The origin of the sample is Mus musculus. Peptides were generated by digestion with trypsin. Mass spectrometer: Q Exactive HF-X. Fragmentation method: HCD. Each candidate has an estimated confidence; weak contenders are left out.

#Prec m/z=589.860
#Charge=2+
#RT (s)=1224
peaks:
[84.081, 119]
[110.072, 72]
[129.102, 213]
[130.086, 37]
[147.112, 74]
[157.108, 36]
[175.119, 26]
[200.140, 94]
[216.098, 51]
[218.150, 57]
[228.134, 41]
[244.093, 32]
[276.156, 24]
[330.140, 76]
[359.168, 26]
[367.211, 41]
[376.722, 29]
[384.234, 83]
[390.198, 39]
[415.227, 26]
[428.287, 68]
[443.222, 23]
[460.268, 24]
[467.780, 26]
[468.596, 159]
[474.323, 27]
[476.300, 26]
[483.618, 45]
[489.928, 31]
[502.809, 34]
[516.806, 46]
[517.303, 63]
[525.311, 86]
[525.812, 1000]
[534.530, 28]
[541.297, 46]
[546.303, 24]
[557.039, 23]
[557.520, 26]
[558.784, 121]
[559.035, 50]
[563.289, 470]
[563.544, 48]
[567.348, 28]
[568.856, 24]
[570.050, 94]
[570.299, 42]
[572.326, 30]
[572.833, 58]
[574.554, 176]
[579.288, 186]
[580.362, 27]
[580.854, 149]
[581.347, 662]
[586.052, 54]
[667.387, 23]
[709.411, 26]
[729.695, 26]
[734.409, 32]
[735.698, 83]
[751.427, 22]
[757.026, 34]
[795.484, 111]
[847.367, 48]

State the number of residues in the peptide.
10 residues long.

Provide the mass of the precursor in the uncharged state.
Applying (m/z − 1.00728) × 2 yields 1177.705 Da.

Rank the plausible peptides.
* NLRPNRPLAK (near certain)

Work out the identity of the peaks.
147.112  y1 +K
218.150  y2 +A
428.287  y4 +PL
795.484  y7 +PNR
476.300  y8(2+) +R
228.134  b2 +NL
384.234  b3 +R
751.427  b6 +PNR
516.806  b9(2+) +PLA
129.102  y1-H2O
130.086  y1-NH3
467.780  y8-NH3(2+)
367.211  b3-NH3
734.409  b6-NH3
200.140  a2
580.854  precursor-H2O(2+)
581.347  precursor-NH3(2+)
84.081  immonium K-NH3

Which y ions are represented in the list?
y1, y2, y4, y7 and y8.